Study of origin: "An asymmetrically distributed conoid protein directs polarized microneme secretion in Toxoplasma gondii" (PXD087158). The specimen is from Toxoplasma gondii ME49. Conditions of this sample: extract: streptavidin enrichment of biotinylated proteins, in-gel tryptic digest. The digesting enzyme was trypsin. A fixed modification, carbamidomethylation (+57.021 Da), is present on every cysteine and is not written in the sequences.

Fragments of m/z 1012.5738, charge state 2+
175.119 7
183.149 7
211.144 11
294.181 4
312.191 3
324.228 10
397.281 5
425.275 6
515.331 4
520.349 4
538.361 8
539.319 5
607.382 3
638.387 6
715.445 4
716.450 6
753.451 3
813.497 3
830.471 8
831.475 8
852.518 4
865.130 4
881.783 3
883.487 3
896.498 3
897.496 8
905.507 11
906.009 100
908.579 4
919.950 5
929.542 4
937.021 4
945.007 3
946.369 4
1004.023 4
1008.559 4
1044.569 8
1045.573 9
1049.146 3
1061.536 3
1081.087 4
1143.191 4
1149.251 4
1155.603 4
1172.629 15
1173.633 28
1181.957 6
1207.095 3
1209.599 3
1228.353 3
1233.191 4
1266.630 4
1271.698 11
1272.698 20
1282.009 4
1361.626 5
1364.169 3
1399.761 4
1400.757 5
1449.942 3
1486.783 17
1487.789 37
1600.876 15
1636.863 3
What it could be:
#1 LTPLLSQVQDVDSLNILR, probability 99%
Modifications: none; Elemental formula: C89H154N24O29; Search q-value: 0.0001; Observed mass: 2023.133 Da; Residues whose order the peaks leave open: L1-T2, S13-L14, N15-L17
Identified fragments:
175.119 7 y1
183.149 7 unassigned
211.144 11 unassigned
294.181 4 b3-H2O
312.191 3 b3
324.228 10 internal PLL
397.281 5 a4
425.275 6 b4
515.331 4 y4
520.349 4 b5-H2O
538.361 8 b5
539.319 5 internal PLLSQ
607.382 3 b6-H2O
638.387 6 internal PLLSQV
715.445 4 y6
716.450 6 unassigned
753.451 3 b7
813.497 3 unassigned
830.471 8 y7
831.475 8 y7 isotope
852.518 4 b8
865.130 4 unassigned
881.783 3 unassigned
883.487 3 unassigned
896.498 3 y16-H2O++
897.496 8 unassigned
905.507 11 y16++
906.009 100 unassigned
908.579 4 unassigned
919.950 5 unassigned
929.542 4 y8
937.021 4 unassigned
945.007 3 unassigned
946.369 4 unassigned
1004.023 4 unassigned
1008.559 4 unassigned
1044.569 8 y9
1045.573 9 y9 isotope
1049.146 3 unassigned
1061.536 3 unassigned
1081.087 4 unassigned
1143.191 4 unassigned
1149.251 4 unassigned
1155.603 4 y10-NH3
1172.629 15 y10
1173.633 28 unassigned
1181.957 6 unassigned
1207.095 3 unassigned
1209.599 3 unassigned
1228.353 3 unassigned
1233.191 4 unassigned
1266.630 4 unassigned
1271.698 11 y11
1272.698 20 unassigned
1282.009 4 unassigned
1361.626 5 unassigned
1364.169 3 unassigned
1399.761 4 y12
1400.757 5 y12 isotope
1449.942 3 unassigned
1486.783 17 y13
1487.789 37 unassigned
1600.876 15 unassigned
1636.863 3 unassigned